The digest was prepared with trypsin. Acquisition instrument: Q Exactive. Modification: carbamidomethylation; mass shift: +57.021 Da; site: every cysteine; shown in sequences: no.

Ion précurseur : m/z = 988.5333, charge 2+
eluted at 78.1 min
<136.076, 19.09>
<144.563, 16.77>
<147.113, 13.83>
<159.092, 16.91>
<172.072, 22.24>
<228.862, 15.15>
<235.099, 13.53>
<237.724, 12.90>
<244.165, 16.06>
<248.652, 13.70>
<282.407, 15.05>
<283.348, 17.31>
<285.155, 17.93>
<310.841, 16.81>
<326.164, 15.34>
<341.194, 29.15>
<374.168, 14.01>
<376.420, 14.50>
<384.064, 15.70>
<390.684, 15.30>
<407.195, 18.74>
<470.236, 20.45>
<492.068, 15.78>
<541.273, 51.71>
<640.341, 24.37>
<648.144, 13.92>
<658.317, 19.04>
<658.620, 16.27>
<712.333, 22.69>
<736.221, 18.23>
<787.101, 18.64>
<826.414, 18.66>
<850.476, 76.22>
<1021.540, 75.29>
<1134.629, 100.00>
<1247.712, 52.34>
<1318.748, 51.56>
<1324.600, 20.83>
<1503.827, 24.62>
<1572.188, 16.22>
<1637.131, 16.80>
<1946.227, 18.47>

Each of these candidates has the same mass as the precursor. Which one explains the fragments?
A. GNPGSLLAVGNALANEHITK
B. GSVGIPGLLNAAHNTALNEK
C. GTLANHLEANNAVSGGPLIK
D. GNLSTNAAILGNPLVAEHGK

Select D (GNLSTNAAILGNPLVAEHGK). The number of matched b and y ions is 2 for A, 1 for B, 1 for C and 14 for D.

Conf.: very strong, 99%
Explained peaks:
y1 147.113
b2 172.072
b3 285.155
y3 341.194
internal STNA 374.168
y4 470.236
y5 541.273
y6 640.341
b7 658.317
b8-NH3 712.333
y8 850.476
y10 1021.540
y11 1134.629
y12 1247.712
y13 1318.748
y15 1503.827